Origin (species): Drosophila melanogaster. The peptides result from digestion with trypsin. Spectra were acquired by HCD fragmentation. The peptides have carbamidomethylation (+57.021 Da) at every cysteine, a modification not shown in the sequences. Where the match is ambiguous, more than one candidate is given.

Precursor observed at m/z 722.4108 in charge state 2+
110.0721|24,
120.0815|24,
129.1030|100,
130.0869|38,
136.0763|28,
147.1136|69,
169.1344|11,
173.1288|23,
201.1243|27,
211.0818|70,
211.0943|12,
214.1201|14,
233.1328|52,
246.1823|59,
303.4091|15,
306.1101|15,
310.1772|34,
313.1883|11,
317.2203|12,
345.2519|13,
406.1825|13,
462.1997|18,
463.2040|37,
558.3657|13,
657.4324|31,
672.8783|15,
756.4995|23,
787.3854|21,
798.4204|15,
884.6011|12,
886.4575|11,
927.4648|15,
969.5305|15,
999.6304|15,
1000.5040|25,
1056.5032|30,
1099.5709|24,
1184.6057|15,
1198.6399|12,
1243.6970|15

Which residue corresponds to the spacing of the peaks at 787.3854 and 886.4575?
They sit 99.0721 apart, and that matches valine (V) (residue mass 99.0684).

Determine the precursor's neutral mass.
Mass (neutral) 1442.807 Da, computed as (m/z − 1.00728) × 2.

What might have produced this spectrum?
VTDEDKVVNVVVK
How sure: 0.99

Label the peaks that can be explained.
147.11 (y1); 246.18 (y2); 345.25 (y3); 558.37 (y5); 657.43 (y6); 756.50 (y7); 884.60 (y8); 999.63 (y9); 1243.70 (y11); 672.88 (y12^2+); 201.12 (b2); 787.39 (b7); 886.46 (b8); 1000.50 (b9); 1099.57 (b10); 1198.64 (b11); 129.10 (y1-18); 130.09 (y1-17); 173.13 (a2); 214.12 (int. VN); 313.19 (int. VVN)

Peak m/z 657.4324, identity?
The peak at m/z 657.4324 is y6: the last 6 residues (VNVVVK), charge 1+.

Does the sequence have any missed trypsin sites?
The number of missed sites is 1: after K6.

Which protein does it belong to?
LD35843p (Dmel\CG8187, Q7K1W5), residues 95 to 107.